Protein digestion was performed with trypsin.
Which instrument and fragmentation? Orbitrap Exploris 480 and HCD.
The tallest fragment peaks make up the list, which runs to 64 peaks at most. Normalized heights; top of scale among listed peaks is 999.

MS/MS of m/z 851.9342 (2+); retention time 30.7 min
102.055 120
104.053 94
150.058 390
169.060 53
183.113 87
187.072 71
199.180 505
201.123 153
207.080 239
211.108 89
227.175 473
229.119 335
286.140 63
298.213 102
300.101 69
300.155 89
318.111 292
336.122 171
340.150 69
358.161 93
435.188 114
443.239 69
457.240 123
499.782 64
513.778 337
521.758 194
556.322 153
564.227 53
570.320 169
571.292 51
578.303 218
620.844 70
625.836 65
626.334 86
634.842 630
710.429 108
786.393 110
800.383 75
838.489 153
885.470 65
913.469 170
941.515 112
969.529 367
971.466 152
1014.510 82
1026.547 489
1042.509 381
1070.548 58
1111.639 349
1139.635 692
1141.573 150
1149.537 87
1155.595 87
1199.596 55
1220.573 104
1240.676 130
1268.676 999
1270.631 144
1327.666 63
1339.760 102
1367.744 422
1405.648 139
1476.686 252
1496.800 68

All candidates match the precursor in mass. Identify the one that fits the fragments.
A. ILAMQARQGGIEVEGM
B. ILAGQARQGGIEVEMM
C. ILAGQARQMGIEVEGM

ILAGQARQMGIEVEGM, labeled C. For the b and y ions, the match counts are 18 for A, 9 for B and 22 for C.

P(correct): 99%
Annotation: {"immonium E": 102.055, "immonium M": 104.053, "y1": 150.058, "internal EG-H2O": 169.060, "internal EG": 187.072, "a2": 199.180, "internal EV-CO": 201.123, "y2": 207.080, "internal EV-H2O": 211.108, "b2": 227.175, "internal EV": 229.119, "internal VEG": 286.140, "b3": 298.213, "internal GIE": 300.155, "y3-H2O": 318.111, "y3": 336.122, "internal EVE-H2O": 340.150, "internal EVE": 358.161, "y4": 435.188, "b10++": 513.778, "y5": 564.227, "b11++": 570.320, "b12-H2O++": 625.836, "b12-NH3++": 626.334, "b12++": 634.842, "b7": 710.429, "y15-H2O++": 786.393, "b8": 838.489, "b9": 969.529, "b10": 1026.547, "a11": 1111.639, "b11": 1139.635, "y10": 1149.537, "y11": 1220.573, "a12": 1240.676, "b12": 1268.676, "b13": 1367.744, "y13": 1405.648, "y14": 1476.686, "b14": 1496.800}